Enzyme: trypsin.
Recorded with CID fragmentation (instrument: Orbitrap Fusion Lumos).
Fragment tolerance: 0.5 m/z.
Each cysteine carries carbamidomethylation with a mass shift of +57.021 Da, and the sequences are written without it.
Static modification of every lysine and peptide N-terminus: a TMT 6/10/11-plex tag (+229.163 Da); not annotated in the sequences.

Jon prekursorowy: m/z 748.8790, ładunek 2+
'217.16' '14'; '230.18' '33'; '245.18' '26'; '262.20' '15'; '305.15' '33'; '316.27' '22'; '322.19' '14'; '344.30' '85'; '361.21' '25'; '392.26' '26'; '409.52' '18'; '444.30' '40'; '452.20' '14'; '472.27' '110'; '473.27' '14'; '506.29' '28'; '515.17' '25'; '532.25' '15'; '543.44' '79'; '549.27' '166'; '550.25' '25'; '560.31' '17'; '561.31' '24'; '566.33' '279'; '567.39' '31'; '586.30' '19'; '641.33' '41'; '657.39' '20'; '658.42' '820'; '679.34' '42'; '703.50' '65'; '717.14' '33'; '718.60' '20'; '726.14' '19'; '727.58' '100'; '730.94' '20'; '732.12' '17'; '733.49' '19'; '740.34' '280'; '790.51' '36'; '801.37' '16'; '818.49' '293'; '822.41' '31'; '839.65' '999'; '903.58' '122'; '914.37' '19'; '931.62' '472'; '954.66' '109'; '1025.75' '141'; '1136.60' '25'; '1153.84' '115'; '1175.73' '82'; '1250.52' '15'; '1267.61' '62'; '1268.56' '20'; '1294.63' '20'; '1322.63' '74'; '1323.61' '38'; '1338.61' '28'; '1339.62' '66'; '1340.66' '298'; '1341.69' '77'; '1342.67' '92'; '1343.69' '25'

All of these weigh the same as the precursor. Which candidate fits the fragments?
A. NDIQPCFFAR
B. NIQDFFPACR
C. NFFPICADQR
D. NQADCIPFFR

Chosen: D (NQADCIPFFR).

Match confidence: confident, 99%
Peaks accounted for: [(566.33, "y4"), (679.34, "y5"), (839.65, "y6"), (954.66, "y7"), (1025.75, "y8"), (1153.84, "y9"), (344.30, "b1"), (472.27, "b2"), (543.44, "b3"), (658.42, "b4"), (818.49, "b5"), (931.62, "b6"), (1175.73, "b8"), (1322.63, "b9"), (305.15, "y2-17"), (549.27, "y4-17"), (822.41, "y6-17"), (1136.60, "y9-17"), (641.33, "b4-17"), (316.27, "a1"), (444.30, "a2"), (790.51, "a5"), (903.58, "a6"), (473.27, "b2 isotope"), (550.25, "y4-17 isotope"), (567.39, "y4 isotope"), (1323.61, "b9 isotope")]